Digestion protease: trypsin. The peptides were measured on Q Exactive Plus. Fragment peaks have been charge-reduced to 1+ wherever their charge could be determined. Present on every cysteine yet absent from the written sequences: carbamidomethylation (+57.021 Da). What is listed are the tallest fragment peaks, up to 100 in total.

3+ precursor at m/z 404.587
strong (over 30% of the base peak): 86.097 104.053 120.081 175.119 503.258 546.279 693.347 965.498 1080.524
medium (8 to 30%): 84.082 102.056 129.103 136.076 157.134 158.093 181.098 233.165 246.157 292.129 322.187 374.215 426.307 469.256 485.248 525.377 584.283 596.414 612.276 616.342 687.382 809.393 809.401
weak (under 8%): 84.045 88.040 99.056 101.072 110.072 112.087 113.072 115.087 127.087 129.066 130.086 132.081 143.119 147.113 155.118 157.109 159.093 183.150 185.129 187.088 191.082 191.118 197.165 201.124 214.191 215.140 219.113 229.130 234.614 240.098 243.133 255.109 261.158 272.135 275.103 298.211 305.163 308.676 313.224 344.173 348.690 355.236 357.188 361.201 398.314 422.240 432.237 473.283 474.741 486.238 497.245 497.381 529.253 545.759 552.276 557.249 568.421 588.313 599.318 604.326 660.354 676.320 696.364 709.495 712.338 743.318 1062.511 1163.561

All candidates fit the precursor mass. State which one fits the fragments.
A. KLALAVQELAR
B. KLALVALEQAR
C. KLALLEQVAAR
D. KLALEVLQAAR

Candidate B, KLALVALEQAR.

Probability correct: 0.99
Labelled peaks: 84.045 (immonium E-H2O); 84.082 (immonium K-NH3); 86.097 (immonium L/I); 101.072 (immonium Q); 102.056 (immonium E); 112.087 (immonium R-NH3); 157.109 (y1-H2O); 158.093 (y1-NH3); 175.119 (y1); 214.191 (a2); 229.130 (y2-NH3); 246.157 (y2); 298.211 (internal-LAL); 308.676 (y5 2+); 313.224 (b3); 355.236 (internal-ALVA); 357.188 (y3-NH3); 374.215 (y3); 398.314 (a4); 426.307 (b4); 485.248 (y4-H2O); 497.381 (a5); 503.258 (y4); 525.377 (b5); 568.421 (a6); 596.414 (b6); 599.318 (y5-NH3); 616.342 (y5); 687.382 (y6); 709.495 (b7)